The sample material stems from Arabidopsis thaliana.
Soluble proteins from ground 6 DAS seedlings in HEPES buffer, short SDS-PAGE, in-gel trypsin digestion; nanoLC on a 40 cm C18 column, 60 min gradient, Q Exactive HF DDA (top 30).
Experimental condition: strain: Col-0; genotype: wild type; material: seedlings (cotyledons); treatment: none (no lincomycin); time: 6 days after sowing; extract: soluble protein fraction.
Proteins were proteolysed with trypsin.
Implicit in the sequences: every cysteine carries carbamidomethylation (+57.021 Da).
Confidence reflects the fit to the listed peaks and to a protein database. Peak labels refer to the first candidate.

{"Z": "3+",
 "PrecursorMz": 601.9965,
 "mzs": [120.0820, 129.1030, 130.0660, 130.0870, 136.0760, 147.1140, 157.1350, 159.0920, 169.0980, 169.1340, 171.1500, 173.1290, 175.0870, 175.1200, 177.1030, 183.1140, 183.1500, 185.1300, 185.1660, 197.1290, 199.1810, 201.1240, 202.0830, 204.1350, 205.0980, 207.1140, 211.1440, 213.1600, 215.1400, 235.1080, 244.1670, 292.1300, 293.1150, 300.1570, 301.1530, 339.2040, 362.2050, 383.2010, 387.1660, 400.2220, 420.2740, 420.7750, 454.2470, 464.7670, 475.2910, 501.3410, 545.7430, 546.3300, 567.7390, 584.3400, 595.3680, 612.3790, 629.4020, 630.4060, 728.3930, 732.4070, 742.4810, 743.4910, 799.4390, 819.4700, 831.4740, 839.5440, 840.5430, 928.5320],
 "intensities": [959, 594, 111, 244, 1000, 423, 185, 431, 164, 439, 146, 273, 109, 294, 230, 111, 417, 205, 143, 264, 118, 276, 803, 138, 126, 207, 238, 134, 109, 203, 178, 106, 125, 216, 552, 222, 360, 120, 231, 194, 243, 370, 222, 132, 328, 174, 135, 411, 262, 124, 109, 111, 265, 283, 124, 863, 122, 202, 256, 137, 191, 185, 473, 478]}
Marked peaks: y1-H2O (129.1030), y1-NH3 (130.0870), immonium Y (136.0760), y1 (147.1140), immonium W (159.0920), b2 (202.0830), y2 (204.1350), b3 (301.1530), y4 (362.2050), b4 (400.2220), internal PVWA (454.2470), y9++ (464.7670), y5 (475.2910), y6 (546.3300), b6 (584.3400), y7 (732.4070), y8 (831.4740), y9 (928.5320)
Top candidate: SNVVIAYEPVWAIGTGK
Confidence: 99%
PTMs: none; Formula: C84H130N20O24; Calculated monoisotopic mass: 1802.9567 Da; Precursor mass error: +6.1 ppm; Intensity explained: 43%; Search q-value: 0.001; Organism: Arabidopsis thaliana; Measured neutral mass: 1802.968 Da